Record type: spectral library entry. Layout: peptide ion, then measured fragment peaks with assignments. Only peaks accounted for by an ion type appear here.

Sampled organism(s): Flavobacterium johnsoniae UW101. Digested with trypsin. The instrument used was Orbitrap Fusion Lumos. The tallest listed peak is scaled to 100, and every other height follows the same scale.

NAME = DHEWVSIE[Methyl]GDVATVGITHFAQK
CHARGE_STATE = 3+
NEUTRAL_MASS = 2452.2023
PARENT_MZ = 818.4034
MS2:
[173.127, 19.3] [int SI-CO] [187.107, 7.3] [int VS] [201.122, 7.3] [int SI] [225.097, 8.6] [a2] [235.081, 5.6] [b2-H2O] [239.112, 13.3] [int TH] [253.092, 80.4] [b2] [258.143, 12.6] [y2-NH3] [275.169, 5.8] [y2] [285.133, 12.3] [int HF]
[298.101, 17.5] [int E[Methyl]GD-H2O] [316.112, 29.2] [int E[Methyl]GD] [344.179, 5.8] [int SIE[Methyl]] [346.207, 14.0] [y3] [364.123, 13.1] [b3-H2O] [382.134, 100.0] [b3] [386.180, 13.5] [int THF] [409.217, 10.9] [int GITH] [451.247, 5.6] [y8^2+] [457.217, 7.7] [int THFA]
[484.224, 8.4] [int HFAQ] [493.274, 30.8] [y4] [540.217, 12.1] [a4] [568.211, 50.7] [b4] [630.331, 34.6] [y5] [639.284, 10.1] [a5] [649.270, 8.8] [b5-H2O] [667.279, 69.4] [b5] [731.379, 43.6] [y6] [736.300, 40.6] [b6-H2O]
[754.310, 28.0] [b6] [827.433, 11.1] [y7-NH3] [844.462, 10.6] [y7] [849.382, 57.2] [b7-H2O] [867.393, 31.6] [b7] [883.471, 5.8] [y8-H2O] [901.482, 73.7] [y8] [1000.549, 32.0] [y9] [1010.450, 16.7] [b8] [1067.472, 6.9] [b9]
[1101.596, 36.3] [y10] [1172.633, 34.7] [y11] [1182.496, 56.3] [b10] [1281.564, 8.6] [b11] [1443.748, 9.3] [y14]
How sure: 90%

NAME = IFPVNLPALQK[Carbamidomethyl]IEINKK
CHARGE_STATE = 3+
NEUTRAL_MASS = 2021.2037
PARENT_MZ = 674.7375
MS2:
[233.164, 99.5] [a2] [261.158, 30.3] [b2] [311.170, 100.0] [int PVN] [389.250, 15.0] [y3] [410.238, 16.7] [int PALQ] [424.254, 20.1] [int PVNL] [631.377, 13.9] [y5] [661.397, 19.8] [y11-NH3^2+] [669.905, 76.4] [y11^2+] [708.438, 11.5] [int PALQK[Carbamidomethyl]I]
[744.458, 24.3] [y6] [783.467, 23.3] [y13^2+] [832.999, 13.2] [y14^2+] [881.527, 19.3] [y15^2+] [929.576, 13.0] [y7] [1057.635, 17.5] [y8] [1170.714, 11.1] [y9] [1321.786, 11.3] [y11-NH3] [1338.802, 82.6] [y11]
How sure: 90%

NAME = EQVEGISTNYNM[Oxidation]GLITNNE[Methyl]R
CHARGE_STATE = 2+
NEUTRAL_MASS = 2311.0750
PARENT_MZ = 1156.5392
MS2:
[175.118, 16.7] [y1] [187.071, 7.8] [int EG] [228.133, 5.0] [int QV] [229.117, 18.2] [int VE] [240.097, 73.3] [b2-H2O] [241.081, 10.7] [b2-NH3] [258.107, 65.6] [b2] [258.144, 7.1] [int GIS] [286.139, 42.9] [int VEG] [318.176, 11.8] [y2]
[339.165, 46.0] [b3-H2O] [357.176, 14.1] [b3] [414.199, 5.3] [int QVEG] [415.191, 7.3] [y3-NH3] [432.218, 17.3] [y3] [468.208, 13.0] [b4-H2O] [525.229, 19.5] [b5-H2O] [543.239, 7.8] [b5] [546.261, 38.0] [y4] [628.328, 6.3] [a6]
[630.281, 12.6] [y5-NH3] [638.310, 7.0] [b6-H2O] [647.308, 100.0] [y5] [656.326, 6.0] [b6] [725.343, 5.1] [b7-H2O] [760.391, 71.7] [y6] [873.474, 14.9] [y7] [930.495, 60.3] [y8] [1013.532, 25.5] [y9-CH4SO] [1077.532, 12.6] [y9]
[1127.575, 56.7] [y10-CH4SO] [1174.546, 5.2] [y10-NH3] [1191.573, 17.3] [y10] [1290.635, 38.5] [y11-CH4SO] [1354.632, 12.5] [y11] [1404.677, 38.4] [y12-CH4SO] [1468.676, 12.4] [y12] [1488.699, 5.0] [b14-CH4SO] [1505.724, 34.2] [y13-CH4SO] [1569.717, 9.6] [y13]
[1592.755, 91.7] [y14-CH4SO] [1656.749, 18.7] [y14] [1705.833, 5.8] [y15-CH4SO] [1762.857, 26.0] [y16-CH4SO] [1891.904, 8.4] [y17-CH4SO]
How sure: 90%

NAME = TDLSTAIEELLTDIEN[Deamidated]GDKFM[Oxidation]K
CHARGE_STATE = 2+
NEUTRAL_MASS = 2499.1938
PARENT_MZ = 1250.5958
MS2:
[201.122, 23.2] [int LS] [217.081, 40.2] [b2] [294.147, 24.4] [y2] [312.154, 16.6] [b3-H2O] [330.164, 52.5] [b3] [372.175, 43.0] [int IEE] [373.206, 36.9] [int LSTA] [377.216, 20.4] [y3-CH4SO] [399.185, 21.7] [b4-H2O] [441.214, 27.5] [y3]
[443.211, 15.0] [int AIEE] [448.216, 26.6] [int GDKF] [500.232, 30.9] [b5-H2O] [505.311, 39.1] [y4-CH4SO] [569.308, 52.2] [y4] [571.269, 70.3] [b6-H2O] [589.280, 60.8] [b6] [677.358, 93.8] [y6-CH4SO] [684.349, 34.7] [b7-H2O] [702.365, 22.7] [b7]
[741.356, 100.0] [y6] [792.385, 81.2] [y7-CH4SO] [813.398, 20.0] [b8-H2O] [856.379, 70.4] [y7] [921.427, 30.1] [y8-CH4SO] [942.432, 22.6] [b9-H2O] [960.441, 18.2] [b9] [1034.511, 36.9] [y9-CH4SO] [1098.505, 31.0] [y9] [1149.533, 34.0] [y10-CH4SO]
[1213.530, 19.8] [y10] [1314.577, 47.5] [y11] [1363.663, 57.3] [y12-CH4SO] [1427.653, 30.6] [y12] [1476.750, 23.5] [y13-CH4SO] [1540.752, 17.7] [y13] [1605.793, 27.3] [y14-CH4SO] [1669.809, 16.3] [y14] [1734.829, 19.8] [y15-CH4SO] [1798.831, 19.2] [y15]
[1799.824, 23.6] [b17-NH3]
How sure: 99%

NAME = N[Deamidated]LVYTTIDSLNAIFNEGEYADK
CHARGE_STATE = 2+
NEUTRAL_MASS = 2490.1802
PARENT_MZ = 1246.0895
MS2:
[201.122, 78.7] [a2] [229.117, 100.0] [b2] [262.139, 35.5] [y2] [263.139, 31.5] [int VY] [328.185, 78.4] [b3] [333.175, 54.6] [y3] [491.245, 35.2] [b4] [496.238, 53.0] [y4] [682.303, 60.0] [y6] [811.340, 51.8] [y7]
[925.386, 60.2] [y8] [1072.453, 73.5] [y9] [1185.532, 42.2] [y10]
How sure: 98%